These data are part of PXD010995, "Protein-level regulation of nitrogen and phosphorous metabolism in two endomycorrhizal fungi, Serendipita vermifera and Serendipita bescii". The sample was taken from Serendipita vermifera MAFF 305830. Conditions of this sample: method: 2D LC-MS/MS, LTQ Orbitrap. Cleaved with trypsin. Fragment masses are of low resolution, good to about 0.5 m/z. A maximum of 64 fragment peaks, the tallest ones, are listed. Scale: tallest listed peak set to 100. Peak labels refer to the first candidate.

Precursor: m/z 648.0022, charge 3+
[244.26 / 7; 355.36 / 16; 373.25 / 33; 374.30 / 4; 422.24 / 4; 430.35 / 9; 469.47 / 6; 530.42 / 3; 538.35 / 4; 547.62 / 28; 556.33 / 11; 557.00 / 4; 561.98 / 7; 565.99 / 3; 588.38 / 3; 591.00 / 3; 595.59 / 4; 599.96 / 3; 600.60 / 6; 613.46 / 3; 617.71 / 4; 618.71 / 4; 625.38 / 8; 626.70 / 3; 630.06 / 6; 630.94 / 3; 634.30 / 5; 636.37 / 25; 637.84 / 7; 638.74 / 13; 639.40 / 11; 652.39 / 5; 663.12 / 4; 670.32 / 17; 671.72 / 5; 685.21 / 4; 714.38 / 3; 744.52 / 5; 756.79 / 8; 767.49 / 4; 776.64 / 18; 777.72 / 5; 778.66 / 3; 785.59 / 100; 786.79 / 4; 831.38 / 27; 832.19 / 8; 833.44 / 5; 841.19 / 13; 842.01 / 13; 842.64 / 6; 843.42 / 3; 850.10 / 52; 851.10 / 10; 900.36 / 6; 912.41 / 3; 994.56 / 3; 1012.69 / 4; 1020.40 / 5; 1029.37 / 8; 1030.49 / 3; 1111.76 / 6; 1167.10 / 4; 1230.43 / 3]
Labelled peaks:
244.26: y2 +PK
373.25: y3 +E
430.35: y4 +G
744.52: y8
831.38: y9 +S
588.38: y13^2
469.47: b4
670.32: b6 +SN
767.49: b7 +P
1012.69: b10 +SGT
1111.76: b11 +V
599.96: b12^2 +S
756.79: b16^2
785.59: b17^2 +G
850.10: b18^2 +E
355.36: y3-18
639.40: y7-18
842.01: y18-18^2
538.35: b5-18
652.39: b6-18
994.56: b10-18
547.62: b11-18^2
776.64: b17-18^2
841.19: b18-18^2
556.33: b5 or b11^2
374.30: y3 isotope
832.19: y9 isotope
Match: IQQVSNPSGTVSSGGLGEPK - very strong
Mods: none
Chemical formula: C81H136N24O31
Theoretical neutral mass: 1940.9803 Da
Mass error: +2.3 ppm
Bonds covered: 9 of 19
Taxon: Serendipita vermifera
Observed mass: 1940.985 Da